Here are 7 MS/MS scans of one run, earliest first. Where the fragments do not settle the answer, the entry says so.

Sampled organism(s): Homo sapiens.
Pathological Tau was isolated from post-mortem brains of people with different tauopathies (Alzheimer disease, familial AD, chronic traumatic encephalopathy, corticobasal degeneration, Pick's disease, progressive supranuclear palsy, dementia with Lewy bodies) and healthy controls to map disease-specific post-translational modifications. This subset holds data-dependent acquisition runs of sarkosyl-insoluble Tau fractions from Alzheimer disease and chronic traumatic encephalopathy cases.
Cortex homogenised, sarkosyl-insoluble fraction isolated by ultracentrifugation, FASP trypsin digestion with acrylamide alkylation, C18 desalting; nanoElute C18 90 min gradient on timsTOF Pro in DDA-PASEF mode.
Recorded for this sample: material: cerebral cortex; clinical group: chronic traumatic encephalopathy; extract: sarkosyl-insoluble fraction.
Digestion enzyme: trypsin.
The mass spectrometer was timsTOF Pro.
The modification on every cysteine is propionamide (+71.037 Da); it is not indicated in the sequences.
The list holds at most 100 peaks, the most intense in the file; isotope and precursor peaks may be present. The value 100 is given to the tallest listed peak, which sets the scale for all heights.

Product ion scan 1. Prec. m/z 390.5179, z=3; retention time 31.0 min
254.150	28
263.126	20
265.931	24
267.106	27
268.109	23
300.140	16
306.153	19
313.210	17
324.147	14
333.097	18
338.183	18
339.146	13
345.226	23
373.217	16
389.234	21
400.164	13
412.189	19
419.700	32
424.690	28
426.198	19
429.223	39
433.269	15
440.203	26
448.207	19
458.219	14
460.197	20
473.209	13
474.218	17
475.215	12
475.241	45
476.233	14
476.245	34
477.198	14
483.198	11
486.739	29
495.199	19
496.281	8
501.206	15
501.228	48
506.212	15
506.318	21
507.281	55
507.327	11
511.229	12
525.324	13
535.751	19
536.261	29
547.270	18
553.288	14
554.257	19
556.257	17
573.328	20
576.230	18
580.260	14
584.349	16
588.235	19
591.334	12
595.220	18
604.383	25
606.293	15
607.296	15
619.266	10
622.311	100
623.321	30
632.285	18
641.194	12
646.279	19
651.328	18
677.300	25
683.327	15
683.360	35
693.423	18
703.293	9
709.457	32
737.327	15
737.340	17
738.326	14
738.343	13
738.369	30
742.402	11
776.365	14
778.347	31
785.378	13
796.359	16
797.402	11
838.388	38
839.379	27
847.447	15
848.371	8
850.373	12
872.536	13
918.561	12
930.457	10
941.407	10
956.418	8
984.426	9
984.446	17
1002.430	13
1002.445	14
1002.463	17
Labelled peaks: none
Candidate: unknown

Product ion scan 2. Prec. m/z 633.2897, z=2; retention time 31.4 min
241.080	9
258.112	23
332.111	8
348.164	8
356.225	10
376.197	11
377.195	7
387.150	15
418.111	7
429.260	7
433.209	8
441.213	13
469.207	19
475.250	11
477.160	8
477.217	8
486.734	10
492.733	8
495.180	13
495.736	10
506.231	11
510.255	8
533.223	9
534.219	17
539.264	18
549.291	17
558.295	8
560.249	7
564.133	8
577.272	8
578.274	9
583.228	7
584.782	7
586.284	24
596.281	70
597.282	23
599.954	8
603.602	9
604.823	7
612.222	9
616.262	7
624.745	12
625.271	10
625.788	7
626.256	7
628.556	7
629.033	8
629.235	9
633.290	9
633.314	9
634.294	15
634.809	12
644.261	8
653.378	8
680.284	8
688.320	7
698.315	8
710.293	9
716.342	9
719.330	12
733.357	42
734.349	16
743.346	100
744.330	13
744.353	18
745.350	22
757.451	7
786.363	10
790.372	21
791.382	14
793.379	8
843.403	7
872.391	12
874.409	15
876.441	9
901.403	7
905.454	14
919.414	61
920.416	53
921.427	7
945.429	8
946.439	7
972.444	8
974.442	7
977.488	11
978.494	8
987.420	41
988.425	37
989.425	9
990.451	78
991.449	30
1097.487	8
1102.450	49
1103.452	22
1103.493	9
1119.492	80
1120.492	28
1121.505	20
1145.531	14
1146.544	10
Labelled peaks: none
Candidate: not identified

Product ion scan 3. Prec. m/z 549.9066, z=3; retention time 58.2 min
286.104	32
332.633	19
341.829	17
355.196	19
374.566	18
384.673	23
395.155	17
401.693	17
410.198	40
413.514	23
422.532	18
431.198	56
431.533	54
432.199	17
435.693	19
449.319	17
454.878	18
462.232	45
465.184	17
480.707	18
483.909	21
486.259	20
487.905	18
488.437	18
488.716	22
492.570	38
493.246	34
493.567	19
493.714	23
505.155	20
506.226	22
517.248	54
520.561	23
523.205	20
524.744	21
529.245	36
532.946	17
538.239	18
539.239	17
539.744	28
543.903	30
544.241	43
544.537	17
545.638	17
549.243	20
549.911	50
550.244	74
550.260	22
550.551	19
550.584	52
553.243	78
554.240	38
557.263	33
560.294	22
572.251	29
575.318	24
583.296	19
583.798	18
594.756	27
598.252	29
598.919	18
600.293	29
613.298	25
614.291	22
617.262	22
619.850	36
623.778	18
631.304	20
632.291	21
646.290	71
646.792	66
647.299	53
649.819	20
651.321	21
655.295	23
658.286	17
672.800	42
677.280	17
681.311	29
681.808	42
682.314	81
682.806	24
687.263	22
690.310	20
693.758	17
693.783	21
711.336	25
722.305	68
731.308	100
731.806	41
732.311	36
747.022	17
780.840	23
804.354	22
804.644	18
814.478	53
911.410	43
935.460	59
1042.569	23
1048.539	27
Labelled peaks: none
Candidate: no confident match

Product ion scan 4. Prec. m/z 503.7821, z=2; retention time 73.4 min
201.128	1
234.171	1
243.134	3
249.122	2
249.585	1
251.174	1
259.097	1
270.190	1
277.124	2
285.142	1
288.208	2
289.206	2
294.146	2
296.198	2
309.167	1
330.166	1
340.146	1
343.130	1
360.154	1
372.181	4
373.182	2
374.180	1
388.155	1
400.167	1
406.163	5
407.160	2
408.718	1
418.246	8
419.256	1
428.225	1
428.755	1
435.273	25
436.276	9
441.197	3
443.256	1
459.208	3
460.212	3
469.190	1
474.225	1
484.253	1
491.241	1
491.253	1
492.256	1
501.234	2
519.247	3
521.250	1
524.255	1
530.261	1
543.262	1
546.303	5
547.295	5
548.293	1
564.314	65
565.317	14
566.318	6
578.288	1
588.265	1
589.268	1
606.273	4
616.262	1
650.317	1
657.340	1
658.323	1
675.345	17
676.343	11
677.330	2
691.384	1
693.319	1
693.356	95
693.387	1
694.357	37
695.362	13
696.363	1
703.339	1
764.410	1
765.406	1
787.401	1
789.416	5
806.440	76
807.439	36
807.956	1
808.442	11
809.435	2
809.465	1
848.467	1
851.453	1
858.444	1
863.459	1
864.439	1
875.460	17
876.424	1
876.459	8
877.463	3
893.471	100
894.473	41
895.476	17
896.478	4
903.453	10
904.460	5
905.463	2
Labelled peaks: 288.208 [y2] | 435.273 [y3] | 564.314 [y4] | 693.356 [y5] | 806.440 [y6] | 893.471 [y7] | 443.256 [b4] | 270.190 [y2-18] | 418.246 [y3-17] | 546.303 [y4-18] | 547.295 [y4-17] | 675.345 [y5-18] | 789.416 [y6-17] | 875.460 [y7-18] | 296.198 [b3-18] | 243.134 [LE internal] | 330.166 [SLE internal] | 406.163 [EEF internal] | 459.208 [SLEE internal] | 519.247 [LEEF internal] | 436.276 [y3 M+1] | 565.317 [y4 M+1] | 566.318 [y4 M+2] | 676.343 [y5-18 M+1] | 694.357 [y5 M+1] | 695.362 [y5 M+2] | 696.363 [y5 M+3] | 807.439 [y6 M+1] | 808.442 [y6 M+2] | 876.459 [y7-18 M+1] | 877.463 [y7-18 M+2] | 894.473 [y7 M+1] | 895.476 [y7 M+2] | 896.478 [y7 M+3]
Candidate: LSLEEFIR 98%

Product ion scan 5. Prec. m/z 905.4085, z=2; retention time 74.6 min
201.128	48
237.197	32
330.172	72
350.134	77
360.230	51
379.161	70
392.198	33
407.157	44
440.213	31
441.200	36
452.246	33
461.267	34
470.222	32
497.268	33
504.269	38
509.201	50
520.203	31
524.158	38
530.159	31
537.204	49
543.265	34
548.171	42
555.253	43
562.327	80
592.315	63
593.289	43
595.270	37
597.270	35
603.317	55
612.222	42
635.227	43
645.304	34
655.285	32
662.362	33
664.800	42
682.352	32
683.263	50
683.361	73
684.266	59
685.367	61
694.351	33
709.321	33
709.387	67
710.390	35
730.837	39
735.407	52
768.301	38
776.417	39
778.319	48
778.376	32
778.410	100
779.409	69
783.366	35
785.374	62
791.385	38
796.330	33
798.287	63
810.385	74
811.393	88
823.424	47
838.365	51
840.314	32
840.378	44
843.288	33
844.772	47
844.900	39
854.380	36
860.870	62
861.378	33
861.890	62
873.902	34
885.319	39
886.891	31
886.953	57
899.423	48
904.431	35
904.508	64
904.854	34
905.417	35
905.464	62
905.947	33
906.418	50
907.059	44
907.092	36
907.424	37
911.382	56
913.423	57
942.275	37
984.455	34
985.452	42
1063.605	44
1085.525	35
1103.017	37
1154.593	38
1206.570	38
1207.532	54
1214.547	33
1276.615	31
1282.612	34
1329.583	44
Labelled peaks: none
Candidate: not identified

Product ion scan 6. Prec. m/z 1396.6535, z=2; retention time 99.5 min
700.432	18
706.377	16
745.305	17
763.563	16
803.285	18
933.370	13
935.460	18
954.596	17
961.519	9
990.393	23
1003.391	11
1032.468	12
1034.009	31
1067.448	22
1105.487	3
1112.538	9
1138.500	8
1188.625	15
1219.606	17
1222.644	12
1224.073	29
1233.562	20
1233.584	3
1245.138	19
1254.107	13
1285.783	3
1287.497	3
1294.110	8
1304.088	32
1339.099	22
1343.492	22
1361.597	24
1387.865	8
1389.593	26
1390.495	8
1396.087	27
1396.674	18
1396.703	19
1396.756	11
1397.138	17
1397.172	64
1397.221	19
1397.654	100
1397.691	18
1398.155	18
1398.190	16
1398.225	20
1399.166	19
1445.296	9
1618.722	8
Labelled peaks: 700.432 [y6] | 1219.606 [y11] | 933.370 [b7] | 1032.468 [b8] | 803.285 [b6-17]
Candidate: ICQDCDLVALLEDDSGMELLVNNK 55%

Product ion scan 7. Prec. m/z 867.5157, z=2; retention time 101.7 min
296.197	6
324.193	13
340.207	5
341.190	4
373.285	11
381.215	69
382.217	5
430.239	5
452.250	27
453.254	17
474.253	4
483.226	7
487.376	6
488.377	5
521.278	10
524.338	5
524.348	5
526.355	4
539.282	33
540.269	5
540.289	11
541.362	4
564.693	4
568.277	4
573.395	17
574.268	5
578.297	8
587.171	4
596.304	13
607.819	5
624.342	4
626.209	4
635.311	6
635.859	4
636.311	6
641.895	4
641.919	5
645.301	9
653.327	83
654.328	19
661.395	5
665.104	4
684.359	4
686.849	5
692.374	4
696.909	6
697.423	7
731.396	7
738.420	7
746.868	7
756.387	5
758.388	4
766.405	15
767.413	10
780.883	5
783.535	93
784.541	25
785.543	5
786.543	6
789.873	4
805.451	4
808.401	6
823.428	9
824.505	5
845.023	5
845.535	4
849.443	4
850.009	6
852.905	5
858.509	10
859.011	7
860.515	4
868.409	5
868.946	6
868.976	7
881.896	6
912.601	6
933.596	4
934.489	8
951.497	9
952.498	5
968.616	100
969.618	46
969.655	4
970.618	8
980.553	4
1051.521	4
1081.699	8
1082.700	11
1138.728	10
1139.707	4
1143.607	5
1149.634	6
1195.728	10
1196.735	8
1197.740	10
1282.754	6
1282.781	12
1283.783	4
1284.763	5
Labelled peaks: none
Candidate: no confident match